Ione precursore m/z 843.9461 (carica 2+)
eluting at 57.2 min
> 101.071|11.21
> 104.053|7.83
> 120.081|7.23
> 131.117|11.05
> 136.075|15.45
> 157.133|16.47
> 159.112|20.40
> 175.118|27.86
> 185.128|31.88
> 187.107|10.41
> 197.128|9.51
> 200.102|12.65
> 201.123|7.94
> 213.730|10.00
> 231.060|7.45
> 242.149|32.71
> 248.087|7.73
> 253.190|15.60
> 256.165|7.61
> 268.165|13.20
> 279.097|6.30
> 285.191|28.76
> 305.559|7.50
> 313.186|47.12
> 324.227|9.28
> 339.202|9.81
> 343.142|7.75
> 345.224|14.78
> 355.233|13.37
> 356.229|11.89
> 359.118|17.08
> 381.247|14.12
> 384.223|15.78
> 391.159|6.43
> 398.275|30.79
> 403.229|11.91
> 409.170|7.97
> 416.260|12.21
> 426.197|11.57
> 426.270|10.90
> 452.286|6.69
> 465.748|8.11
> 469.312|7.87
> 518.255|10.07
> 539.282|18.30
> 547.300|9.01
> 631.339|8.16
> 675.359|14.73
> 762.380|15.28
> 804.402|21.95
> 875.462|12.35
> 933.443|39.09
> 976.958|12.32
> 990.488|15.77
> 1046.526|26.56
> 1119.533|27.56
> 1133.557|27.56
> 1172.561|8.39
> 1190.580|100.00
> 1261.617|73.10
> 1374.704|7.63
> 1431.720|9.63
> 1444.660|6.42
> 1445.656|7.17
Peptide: LAAGLAGSLEEQMAGLR
Probability: 0.99
Error: +0.4 ppm
Share of listed intensity explained: 59%
Source protein: Alpha-actinin-3 (Actn3, O88990)
Residues: 669-685
Ions assigned:
> 101.071|11.21 [Q immonium]
> 104.053|7.83 [M immonium]
> 120.081|7.23 [?]
> 131.117|11.05 [?]
> 136.075|15.45 [?]
> 157.133|16.47 [a2]
> 159.112|20.40 [?]
> 175.118|27.86 [y1]
> 185.128|31.88 [b2]
> 187.107|10.41 [?]
> 197.128|9.51 [?]
> 200.102|12.65 [internal AAG]
> 201.123|7.94 [internal SL]
> 213.730|10.00 [?]
> 231.060|7.45 [?]
> 242.149|32.71 [internal AGL]
> 248.087|7.73 [?]
> 253.190|15.60 [?]
> 256.165|7.61 [b3]
> 268.165|13.20 [?]
> 279.097|6.30 [?]
> 285.191|28.76 [a4]
> 305.559|7.50 [?]
> 313.186|47.12 [b4]
> 324.227|9.28 [?]
> 339.202|9.81 [?]
> 343.142|7.75 [?]
> 345.224|14.78 [y3]
> 355.233|13.37 [?]
> 356.229|11.89 [?]
> 359.118|17.08 [?]
> 381.247|14.12 [?]
> 384.223|15.78 [?]
> 391.159|6.43 [?]
> 398.275|30.79 [a5]
> 403.229|11.91 [?]
> 409.170|7.97 [?]
> 416.260|12.21 [y4]
> 426.197|11.57 [?]
> 426.270|10.90 [b5]
> 452.286|6.69 [?]
> 465.748|8.11 [?]
> 469.312|7.87 [?]
> 518.255|10.07 [?]
> 539.282|18.30 [?]
> 547.300|9.01 [y5]
> 631.339|8.16 [?]
> 675.359|14.73 [y6]
> 762.380|15.28 [?]
> 804.402|21.95 [y7]
> 875.462|12.35 [?]
> 933.443|39.09 [y8]
> 976.958|12.32 [?]
> 990.488|15.77 [?]
> 1046.526|26.56 [y9]
> 1119.533|27.56 [?]
> 1133.557|27.56 [y10]
> 1172.561|8.39 [y11-H2O]
> 1190.580|100.00 [y11]
> 1261.617|73.10 [y12]
> 1374.704|7.63 [y13]
> 1431.720|9.63 [y14]
> 1444.660|6.42 [?]
> 1445.656|7.17 [?]

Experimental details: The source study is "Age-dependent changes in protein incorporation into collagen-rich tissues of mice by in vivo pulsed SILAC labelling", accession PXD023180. Organism(s): Mus musculus. Sample details: treatment: pulsed SILAC heavy lysine diet. Proteins were cut into peptides with trypsin. MS/MS fragmentation: HCD.